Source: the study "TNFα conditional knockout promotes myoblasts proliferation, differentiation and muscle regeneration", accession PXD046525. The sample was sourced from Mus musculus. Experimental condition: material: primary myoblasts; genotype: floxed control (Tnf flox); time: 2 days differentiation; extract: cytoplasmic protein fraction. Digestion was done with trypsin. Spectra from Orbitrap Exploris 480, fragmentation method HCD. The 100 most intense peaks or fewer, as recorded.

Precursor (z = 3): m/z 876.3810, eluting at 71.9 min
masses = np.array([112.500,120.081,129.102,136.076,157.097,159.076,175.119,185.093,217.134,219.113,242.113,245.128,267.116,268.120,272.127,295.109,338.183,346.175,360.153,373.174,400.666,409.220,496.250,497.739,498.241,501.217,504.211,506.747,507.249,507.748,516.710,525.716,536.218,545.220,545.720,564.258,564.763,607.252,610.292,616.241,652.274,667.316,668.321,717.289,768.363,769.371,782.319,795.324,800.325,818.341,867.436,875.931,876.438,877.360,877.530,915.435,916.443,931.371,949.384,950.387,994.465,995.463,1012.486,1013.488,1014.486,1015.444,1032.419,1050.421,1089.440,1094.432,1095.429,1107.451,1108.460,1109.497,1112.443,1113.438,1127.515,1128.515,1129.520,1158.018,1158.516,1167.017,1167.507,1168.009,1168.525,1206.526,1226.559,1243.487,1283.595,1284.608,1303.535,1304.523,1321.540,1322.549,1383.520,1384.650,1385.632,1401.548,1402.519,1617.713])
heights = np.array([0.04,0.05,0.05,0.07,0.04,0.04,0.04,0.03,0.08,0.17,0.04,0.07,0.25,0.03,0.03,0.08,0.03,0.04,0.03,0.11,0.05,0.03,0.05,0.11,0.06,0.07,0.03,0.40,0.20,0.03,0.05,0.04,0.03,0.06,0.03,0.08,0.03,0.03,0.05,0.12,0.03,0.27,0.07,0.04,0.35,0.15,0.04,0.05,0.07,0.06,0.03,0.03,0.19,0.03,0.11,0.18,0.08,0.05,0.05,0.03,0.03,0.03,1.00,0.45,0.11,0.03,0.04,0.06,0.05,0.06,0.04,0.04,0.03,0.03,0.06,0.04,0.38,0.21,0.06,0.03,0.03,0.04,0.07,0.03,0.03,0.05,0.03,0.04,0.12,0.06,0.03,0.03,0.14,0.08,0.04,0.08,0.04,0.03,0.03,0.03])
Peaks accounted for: 120.081 [imm F]; 129.102 [internal GV-CO]; 136.076 [imm Y]; 157.097 [internal GV]; 159.076 [internal SA]; 175.119 [y1+]; 217.134 [internal PF-CO]; 242.113 [internal PGS]; 245.128 [internal PF]; 267.116 [a2+]; 268.120 [a2+ M+1]; 272.127 [internal GVD]; 295.109 [b2+]; 338.183 [y2+]; 346.175 [internal PFT]; 360.153 [internal DPF]; 373.174 [internal TGVD]; 409.220 [y3+]; 496.250 [y4+]; 497.739 [y9-H2O++]; 498.241 [y9-H2O++ M+1]; 501.217 [internal PGSAGM]; 506.747 [y9++]; 507.249 [y9++ M+1]; 507.748 [y9++ M+2]; 536.218 [b5+]; 564.258 [y10++]; 564.763 [y10++ M+1]; 607.252 [b6+]; 610.292 [y5+]; 667.316 [y6+]; 668.321 [y6+ M+1]; 768.363 [y7+]; 769.371 [y7+ M+1]; 795.324 [b8+]; 915.435 [y8+]; 916.443 [y8+ M+1]; 994.465 [y9-H2O+]; 995.463 [y9-NH3+]; 1012.486 [y9+]; 1013.488 [y9+ M+1]; 1014.486 [y9+ M+2]; 1094.432 [b11-H2O+]; 1095.429 [b11-H2O+ M+1]; 1109.497 [y10-H2O+]; 1112.443 [b11+]; 1113.438 [b11+ M+1]; 1127.515 [y10+]; 1128.515 [y10+ M+1]; 1129.520 [y10+ M+2]; 1158.018 [y23-H2O++]; 1158.516 [y23-H2O++ M+1]; 1167.017 [y23++]; 1243.487 [b12+]; 1283.595 [y12+]; 1284.608 [y12+ M+1]; 1383.520 [b14-H2O+]; 1384.650 [y13+]; 1401.548 [b14+]
Likeliest peptide: YMPGSAGMDTTMTGVDPFTGNSAYR
Reliability: 0.99
Modifications: none
Calculated monoisotopic mass: 2626.1138 Da
From protein: Phospholipase A-2-activating protein (Plaa, P27612)
Position in protein: 500-524
Organism: Mus musculus
Order not shown by the fragments: Y1-M2, P3-S5, G7-M8, D9-T11